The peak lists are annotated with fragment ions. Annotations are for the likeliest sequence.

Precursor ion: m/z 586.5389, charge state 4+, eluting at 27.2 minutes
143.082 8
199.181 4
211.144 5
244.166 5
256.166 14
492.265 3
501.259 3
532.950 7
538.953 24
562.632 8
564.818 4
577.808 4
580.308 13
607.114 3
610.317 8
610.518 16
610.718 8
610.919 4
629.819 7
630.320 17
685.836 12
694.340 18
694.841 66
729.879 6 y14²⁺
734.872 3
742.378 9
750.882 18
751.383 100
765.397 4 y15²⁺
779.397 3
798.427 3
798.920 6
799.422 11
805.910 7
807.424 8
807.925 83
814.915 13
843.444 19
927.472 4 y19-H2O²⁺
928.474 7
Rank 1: VADEGSGPTAGDMAGLERPRAASK
Match confidence: 60%
Not ruled out: something else [40%]
Neutral mass: 2342.126 Da

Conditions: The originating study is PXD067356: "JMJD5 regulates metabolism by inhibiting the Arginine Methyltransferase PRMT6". Species in the dataset: Homo sapiens and Mus musculus. Conditions of this sample: genotype: JMJD5 wild type. Enzymatic digestion was performed using trypsin. Data were collected with HCD fragmentation on Orbitrap Fusion Lumos.